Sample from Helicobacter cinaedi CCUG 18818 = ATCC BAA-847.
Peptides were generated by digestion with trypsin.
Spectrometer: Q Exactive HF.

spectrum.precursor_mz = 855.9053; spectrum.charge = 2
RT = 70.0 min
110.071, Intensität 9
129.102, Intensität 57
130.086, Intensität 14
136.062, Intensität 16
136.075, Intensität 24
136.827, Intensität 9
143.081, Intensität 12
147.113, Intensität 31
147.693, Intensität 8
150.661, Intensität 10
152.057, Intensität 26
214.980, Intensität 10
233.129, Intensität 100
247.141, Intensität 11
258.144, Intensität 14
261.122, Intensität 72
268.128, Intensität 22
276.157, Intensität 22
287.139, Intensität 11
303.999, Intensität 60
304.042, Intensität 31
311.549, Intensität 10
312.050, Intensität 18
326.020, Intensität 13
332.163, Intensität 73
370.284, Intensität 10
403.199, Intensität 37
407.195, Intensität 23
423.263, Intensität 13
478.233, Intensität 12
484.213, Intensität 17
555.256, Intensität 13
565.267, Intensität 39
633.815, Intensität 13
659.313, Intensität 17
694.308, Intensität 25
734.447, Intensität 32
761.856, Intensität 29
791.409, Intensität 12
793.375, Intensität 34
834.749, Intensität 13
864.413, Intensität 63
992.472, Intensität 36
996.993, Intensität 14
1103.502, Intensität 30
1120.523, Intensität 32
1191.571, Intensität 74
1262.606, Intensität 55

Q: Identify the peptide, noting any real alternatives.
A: STPYAAQQAVESAMEK
ID confidence: very strong

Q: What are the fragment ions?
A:
y1-H2O 129.102
y1-NH3 130.086
immonium Y 136.075
internal-AA 143.081
y1 147.113
internal-PY-CO 233.129
a3 258.144
internal-PY 261.122
b3-H2O 268.128
y2 276.157
internal-PYA 332.163
internal-PYAA 403.199
y3 407.195
y4 478.233
y5 565.267
internal-PYAAQQ 659.313
y6 694.308
y7 793.375
y8 864.413
y9 992.472
y10-NH3 1103.502
y10 1120.523
y11 1191.571
y12 1262.606

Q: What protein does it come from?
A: Small ribosomal subunit protein uS11 (rpsK, A0AAI8QFQ7), residues 58 to 73.